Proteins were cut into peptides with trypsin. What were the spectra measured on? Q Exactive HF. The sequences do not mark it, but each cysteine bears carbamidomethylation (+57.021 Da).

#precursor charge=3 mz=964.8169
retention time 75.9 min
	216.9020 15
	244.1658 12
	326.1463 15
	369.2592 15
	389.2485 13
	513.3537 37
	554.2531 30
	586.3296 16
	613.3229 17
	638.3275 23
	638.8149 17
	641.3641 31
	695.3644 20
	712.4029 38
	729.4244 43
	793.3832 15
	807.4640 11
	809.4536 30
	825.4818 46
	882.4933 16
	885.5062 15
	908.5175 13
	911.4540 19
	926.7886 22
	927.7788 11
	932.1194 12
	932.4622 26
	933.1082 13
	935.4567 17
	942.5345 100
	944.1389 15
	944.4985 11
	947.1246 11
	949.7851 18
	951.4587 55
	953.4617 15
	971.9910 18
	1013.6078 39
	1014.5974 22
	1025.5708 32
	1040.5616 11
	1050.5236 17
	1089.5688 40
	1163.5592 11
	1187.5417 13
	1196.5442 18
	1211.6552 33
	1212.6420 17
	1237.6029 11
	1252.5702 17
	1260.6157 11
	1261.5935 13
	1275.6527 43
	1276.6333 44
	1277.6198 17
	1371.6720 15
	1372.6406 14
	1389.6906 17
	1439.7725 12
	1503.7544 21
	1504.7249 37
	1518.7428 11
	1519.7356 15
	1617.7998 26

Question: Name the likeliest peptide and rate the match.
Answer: KLMEQYGTPNNIDIWM[Oxidation]GGVSEPLKR, probability 99%

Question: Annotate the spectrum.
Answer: {"y4": 513.3537, "y6": 729.4244, "y8": 885.5062, "y9": 942.5345, "y10": 1089.5688, "y11": 1275.6527, "y11^2": 638.3275, "y13": 1503.7544, "y19^2": 1050.5236, "y22^2": 1260.6157, "b6": 793.3832, "b8": 951.4587, "b11^2": 638.8149, "b12": 1389.6906, "b13": 1504.7249, "b14": 1617.7998, "y6-NH3": 712.4029, "y10-CH4SO": 1025.5708, "y11-CH4SO": 1211.6552, "b12-H2O": 1371.6720, "b12-NH3": 1372.6406, "internal PNN": 326.1463, "internal PNNID": 554.2531}

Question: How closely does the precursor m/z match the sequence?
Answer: Calc. m/z 964.8176, error -0.7 ppm.

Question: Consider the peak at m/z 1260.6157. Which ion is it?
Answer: At m/z 1260.6157 the ion is y22^2, which denotes the last 22 residues (EQYGTPNNIDIWMGGVSEPLKR), charge 2+.

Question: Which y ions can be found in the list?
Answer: y4, y6, y8, y9, y10, y11, y13, y19 and y22.